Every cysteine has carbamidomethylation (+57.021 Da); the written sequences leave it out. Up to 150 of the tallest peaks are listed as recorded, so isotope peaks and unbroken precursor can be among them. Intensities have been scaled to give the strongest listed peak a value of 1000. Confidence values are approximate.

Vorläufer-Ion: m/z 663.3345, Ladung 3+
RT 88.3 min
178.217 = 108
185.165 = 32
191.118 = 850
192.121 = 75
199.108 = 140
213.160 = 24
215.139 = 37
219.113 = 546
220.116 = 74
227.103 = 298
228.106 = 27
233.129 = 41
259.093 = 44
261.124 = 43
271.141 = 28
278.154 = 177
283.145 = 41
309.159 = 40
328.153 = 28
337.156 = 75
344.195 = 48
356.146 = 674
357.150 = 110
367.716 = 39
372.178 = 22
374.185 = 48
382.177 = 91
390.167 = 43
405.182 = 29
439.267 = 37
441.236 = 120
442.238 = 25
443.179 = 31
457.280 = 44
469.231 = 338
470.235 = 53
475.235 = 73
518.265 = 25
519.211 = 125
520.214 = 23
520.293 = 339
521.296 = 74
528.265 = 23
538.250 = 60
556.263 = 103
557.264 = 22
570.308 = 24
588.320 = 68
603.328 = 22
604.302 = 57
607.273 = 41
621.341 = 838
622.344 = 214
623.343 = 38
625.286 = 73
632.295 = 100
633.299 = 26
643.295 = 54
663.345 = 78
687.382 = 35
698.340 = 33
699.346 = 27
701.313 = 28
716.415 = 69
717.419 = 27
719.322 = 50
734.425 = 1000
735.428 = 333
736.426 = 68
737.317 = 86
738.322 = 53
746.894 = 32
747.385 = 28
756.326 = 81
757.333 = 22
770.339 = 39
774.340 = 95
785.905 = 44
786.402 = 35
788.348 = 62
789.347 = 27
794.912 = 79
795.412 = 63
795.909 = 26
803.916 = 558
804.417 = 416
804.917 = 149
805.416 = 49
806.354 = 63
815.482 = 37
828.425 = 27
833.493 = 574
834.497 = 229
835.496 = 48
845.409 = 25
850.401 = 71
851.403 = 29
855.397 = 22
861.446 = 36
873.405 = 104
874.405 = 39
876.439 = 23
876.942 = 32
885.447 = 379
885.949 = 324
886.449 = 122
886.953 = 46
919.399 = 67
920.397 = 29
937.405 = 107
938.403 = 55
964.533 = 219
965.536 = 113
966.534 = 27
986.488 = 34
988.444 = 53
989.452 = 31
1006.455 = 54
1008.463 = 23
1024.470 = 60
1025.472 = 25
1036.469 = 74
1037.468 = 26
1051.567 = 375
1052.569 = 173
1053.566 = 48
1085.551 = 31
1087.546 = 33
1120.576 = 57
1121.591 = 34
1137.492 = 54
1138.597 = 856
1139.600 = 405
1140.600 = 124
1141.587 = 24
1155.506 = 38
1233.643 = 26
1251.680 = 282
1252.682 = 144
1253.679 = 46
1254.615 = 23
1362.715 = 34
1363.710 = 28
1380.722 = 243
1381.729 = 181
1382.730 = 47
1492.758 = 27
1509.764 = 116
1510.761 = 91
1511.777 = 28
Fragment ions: 278.154 y2 +MK, 520.293 y3 +K(gg), 621.341 y4 +T, 734.425 y5 +L, 367.716 y5 2+, 833.493 y6 +V, 964.533 y7 +M, 1051.567 y8 +S, 1138.597 y9 +S, 1251.680 y10 +I, 1380.722 y11 +E, 1509.764 y12 +E, 803.916 y13 2+ +P, 885.447 y14 2+ +Y, 219.113 b2 +AF, 382.177 b3 +Y, 737.317 b6 +PEE, 850.401 b7 +I, 1024.470 b9 +SS, 1155.506 b10 +M, 603.328 y4-H2O, 716.415 y5-H2O, 815.482 y6-H2O, 1362.715 y11-H2O, 794.912 y13-H2O 2+, 876.439 y14-H2O 2+, 876.942 y14-NH3 2+, 1006.455 b9-H2O, 1137.492 b10-H2O, 191.118 a2, 185.165 int. VL-CO, 199.108 int. PE-CO, 213.160 int. VL, 215.139 int. LT, 227.103 int. PE, 233.129 int. YP-CO, 259.093 int. EE, 261.124 int. YP, 344.195 int. TK(gg), 356.146 int. PEE, 372.178 int. EEI, 374.185 int. K(gg)M, 390.167 int. YPE, 405.182 int. SSMV, 439.267 int. LTK(gg)-H2O, 457.280 int. LTK(gg), 469.231 int. PEEI, 475.235 int. TK(gg)M, 519.211 int. YPEE, 556.263 int. PEEIS, 588.320 int. LTK(gg)M, 643.295 int. PEEISS, 192.121 a2 isotope, 220.116 b2 isotope, 228.106 int. PE isotope, 357.150 int. PEE isotope, 470.235 int. PEEI isotope, 520.214 int. YPEE isotope, 521.296 y3 isotope, 557.264 int. PEEIS isotope, 622.344 y4 isotope, 623.343 y4 2nd isotope, 717.419 y5-H2O isotope, 735.428 y5 isotope, 736.426 y5 2nd isotope, 738.322 b6 isotope, 795.412 y13-H2O 2+ isotope, 795.909 y13-H2O 2+ 2nd isotope, 804.417 y13 2+ isotope, 804.917 y13 2+ 2nd isotope, 805.416 y13 2+ 3rd isotope, 834.497 y6 isotope, 835.496 y6 2nd isotope, 851.403 b7 isotope, 885.949 y14 2+ isotope, 886.449 y14 2+ 2nd isotope, 886.953 y14 2+ 3rd isotope, 965.536 y7 isotope, 966.534 y7 2nd isotope, 1025.472 b9 isotope, 1052.569 y8 isotope, 1053.566 y8 2nd isotope, 1139.600 y9 isotope, 1140.600 y9 2nd isotope, 1252.682 y10 isotope, 1253.679 y10 2nd isotope, 1363.710 y11-H2O isotope, 1381.729 y11 isotope, 1382.730 y11 2nd isotope, 1510.761 y12 isotope, 1511.777 y12 2nd isotope
Suggested sequence: AFYPEEISSMVLTK(gg)MK (prob. 99%)
Modified residues: a diglycine remnant of ubiquitin on K14
Chemical formula: C89H142N20O27S2
Theoretical neutral mass: 1986.9795 Da
Precursor mass error: +1.1 ppm
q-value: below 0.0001
Taxon: Homo sapiens
Precursor neutral mass: 1986.982 Da

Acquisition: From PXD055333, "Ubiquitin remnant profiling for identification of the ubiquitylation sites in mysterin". Derived from Homo sapiens. Recorded for this sample: strain: HEK293T; material: cells; genotype: mysterin RZ finger mutant (H4509A) overexpression; extract: K-ε-GG ubiquitin remnant peptide enrichment. The proteins underwent trypsin digestion. Precursors were fragmented using HCD; instrument: Orbitrap Fusion Lumos.